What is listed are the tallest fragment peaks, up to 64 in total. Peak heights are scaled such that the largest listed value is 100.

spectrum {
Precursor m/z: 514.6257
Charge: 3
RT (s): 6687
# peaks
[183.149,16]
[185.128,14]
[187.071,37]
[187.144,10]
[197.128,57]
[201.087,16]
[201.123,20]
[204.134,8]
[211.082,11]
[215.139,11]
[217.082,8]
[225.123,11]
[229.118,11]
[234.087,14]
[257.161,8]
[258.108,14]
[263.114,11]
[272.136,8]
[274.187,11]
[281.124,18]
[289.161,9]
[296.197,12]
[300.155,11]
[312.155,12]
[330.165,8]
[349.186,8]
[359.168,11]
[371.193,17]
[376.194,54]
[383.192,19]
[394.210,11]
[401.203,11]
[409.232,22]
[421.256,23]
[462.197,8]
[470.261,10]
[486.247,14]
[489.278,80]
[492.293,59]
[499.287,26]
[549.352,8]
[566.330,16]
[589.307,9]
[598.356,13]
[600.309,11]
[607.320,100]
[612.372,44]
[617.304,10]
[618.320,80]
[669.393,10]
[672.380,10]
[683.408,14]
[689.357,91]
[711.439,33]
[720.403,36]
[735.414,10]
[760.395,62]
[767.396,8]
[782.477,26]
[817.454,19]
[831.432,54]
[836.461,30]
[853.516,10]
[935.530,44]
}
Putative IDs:
1. IKDAALVAAAELSNR, 99%
Formula: C66H116N20O22 | Backbone bonds with an ion: 9 of 14
Ion assignments: 689.357: y6; 489.278: y4; 618.320: y5; 760.395: y7; 831.432: y8; 376.194: y3; 612.372: b6; 187.071: int. DA; 711.439: b7; 499.287: b5; 782.477: b8; 201.123: int. LS; 371.193: int. DAAL; 201.087: int. AE; 258.108: int. DAA; 185.128: int. AL; 312.155: int. ELS-18; 600.309: y5-18; 359.168: y3-17; 401.203: int. AELS; 853.516: b9; 289.161: y2; 330.165: int. ELS; 272.136: y2-17

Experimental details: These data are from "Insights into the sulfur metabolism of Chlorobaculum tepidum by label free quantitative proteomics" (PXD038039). Sample organism: Chlorobaculum tepidum TLS. The sample: material: whole cell lysate; time: 20 hours post incubation. The peptides result from digestion with trypsin. Ion dissociation was performed by HCD.